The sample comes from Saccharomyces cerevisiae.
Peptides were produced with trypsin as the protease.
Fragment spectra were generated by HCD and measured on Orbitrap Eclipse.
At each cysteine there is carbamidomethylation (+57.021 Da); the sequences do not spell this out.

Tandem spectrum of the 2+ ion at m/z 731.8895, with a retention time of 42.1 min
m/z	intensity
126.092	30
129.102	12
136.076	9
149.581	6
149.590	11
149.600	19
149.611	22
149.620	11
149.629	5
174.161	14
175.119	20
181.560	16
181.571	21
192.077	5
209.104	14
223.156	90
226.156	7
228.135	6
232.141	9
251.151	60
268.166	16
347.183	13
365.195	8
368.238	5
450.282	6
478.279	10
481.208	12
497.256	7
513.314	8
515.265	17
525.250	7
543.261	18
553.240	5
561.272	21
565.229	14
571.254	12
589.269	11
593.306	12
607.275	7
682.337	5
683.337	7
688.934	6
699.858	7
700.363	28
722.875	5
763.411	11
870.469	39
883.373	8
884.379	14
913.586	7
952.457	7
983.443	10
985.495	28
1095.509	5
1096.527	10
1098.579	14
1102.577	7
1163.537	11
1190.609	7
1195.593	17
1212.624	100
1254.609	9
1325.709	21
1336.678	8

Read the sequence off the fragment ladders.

The neutral mass of the precursor (m/z 731.8895, 2+) is 1461.764 Da.

From a start of water plus a proton (19.018), the y ions read from the C-terminal end:
y1 175.119: +156.101 = R
y2 232.141: +57.022 = G
y? 700.363: +468.222 = an open gap
y? 870.469: +170.106 = maybe A + V, or G + L/I; order not shown
y? 985.495: +115.026 = D
y? 1098.579: +113.084 = L/I
y? 1212.624: +114.045 = N
y? 1325.709: +113.085 = L/I
Step from the last y ion to MH+: 137.06 = H

Here is the b series, read from the N-terminus and starting from a proton (1.007):
b2 251.151: +250.144 = maybe H + L/I; order not shown
b3 365.195: +114.044 = N
b4 478.279: +113.084 = L/I
b5 593.306: +115.027 = D
b? 763.411: +170.105 = maybe A + V, or G + L/I; order not shown

These singly charged ions give only part of the sequence: HLNLD[170.105][468.222]GR. I and L are not distinguished.

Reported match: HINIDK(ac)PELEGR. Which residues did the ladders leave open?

K(ac) accounts for the 170.105 gap (calc. 170.106).
PELE accounts for the 468.222 gap (calc. 468.222).
The whole peptide comes to 1461.758 Da, against 1461.764 measured.

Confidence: 99%
Peak annotations: 126.092 = K(ac)-NH3 immonium | 175.119 = y1 | 223.156 = a2 | 228.135 = internal IN | 232.141 = y2 | 251.151 = b2 | 268.166 = internal K(ac)P | 347.183 = b3-H2O | 365.195 = b3 | 450.282 = a4 | 478.279 = b4 | 593.306 = b5 | 683.337 = y6-NH3 | 700.363 = y6 | 722.875 = parent-H2O++ | 763.411 = b6 | 870.469 = y7 | 985.495 = y8 | 1098.579 = y9 | 1195.593 = y10-NH3 | 1212.624 = y10 | 1325.709 = y11